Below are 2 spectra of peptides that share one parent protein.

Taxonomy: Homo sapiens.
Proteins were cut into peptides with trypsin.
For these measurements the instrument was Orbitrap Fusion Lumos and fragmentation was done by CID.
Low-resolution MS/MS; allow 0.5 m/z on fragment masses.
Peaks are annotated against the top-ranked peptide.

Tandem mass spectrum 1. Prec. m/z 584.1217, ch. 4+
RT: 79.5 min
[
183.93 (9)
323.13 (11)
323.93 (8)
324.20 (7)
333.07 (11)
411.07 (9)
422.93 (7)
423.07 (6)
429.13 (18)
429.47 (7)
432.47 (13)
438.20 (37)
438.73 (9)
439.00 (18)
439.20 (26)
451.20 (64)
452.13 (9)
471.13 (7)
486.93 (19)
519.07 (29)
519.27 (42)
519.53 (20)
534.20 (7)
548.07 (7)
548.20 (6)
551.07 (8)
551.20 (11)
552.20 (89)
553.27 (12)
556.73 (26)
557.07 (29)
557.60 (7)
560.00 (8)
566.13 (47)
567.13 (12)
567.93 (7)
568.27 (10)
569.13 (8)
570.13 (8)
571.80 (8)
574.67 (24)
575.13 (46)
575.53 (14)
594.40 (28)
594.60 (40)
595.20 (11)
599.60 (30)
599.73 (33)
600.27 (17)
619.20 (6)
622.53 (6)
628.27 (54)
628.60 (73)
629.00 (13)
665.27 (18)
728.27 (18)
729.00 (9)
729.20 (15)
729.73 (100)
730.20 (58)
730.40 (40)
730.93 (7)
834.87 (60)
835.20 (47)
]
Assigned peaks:
438.20  b5 2+ or y5 2+
451.20  y1
452.13  y1 isotope
486.93  b6 2+
552.20  y2
553.27  y2 isotope
599.73  b8 2+
665.27  y3
729.73  y10 2+ or b10 2+
834.87  b12 2+
ID: [+304.2071]-RFPVAPLIPYPLITK[+304.2071] - highly likely

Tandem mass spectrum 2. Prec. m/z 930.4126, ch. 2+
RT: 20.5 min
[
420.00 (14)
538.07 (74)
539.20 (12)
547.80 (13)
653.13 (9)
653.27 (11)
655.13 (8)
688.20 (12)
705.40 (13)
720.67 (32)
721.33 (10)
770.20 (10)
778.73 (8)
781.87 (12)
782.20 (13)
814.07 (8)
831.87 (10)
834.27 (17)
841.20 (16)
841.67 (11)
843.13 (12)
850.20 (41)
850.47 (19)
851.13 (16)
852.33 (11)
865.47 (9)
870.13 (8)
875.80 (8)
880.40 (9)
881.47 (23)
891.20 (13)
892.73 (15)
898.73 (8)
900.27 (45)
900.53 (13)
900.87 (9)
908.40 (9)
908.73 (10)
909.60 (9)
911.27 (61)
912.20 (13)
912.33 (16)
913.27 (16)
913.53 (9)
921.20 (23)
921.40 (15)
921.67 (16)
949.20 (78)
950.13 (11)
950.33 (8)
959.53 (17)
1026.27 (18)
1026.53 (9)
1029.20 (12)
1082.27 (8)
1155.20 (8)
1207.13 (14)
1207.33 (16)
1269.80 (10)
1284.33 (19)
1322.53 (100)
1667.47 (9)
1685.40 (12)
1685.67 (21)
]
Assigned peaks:
420.00  b1
538.07  y4
539.20  y4 isotope
653.27  y5
688.20  b3-NH3
705.40  b3
720.67  y11 2+
782.20  y6
834.27  b4
911.27  y7
912.20  y7 isotope
949.20  b5
950.13  b5 isotope
1026.27  y8
1155.20  y9
1207.33  b7
1284.33  y10
1322.53  b8
1667.47  b11-H2O
1685.67  b11
ID: [+304.2071]-DREEDEEDAYER - almost certain

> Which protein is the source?
RNA-binding protein 25 (RBM25, P49756).

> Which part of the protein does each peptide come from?
RFPVAPLIPYPLITK (247-261), DREEDEEDAYER (432-443).

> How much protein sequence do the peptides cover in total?
3% (27 of 843 residues).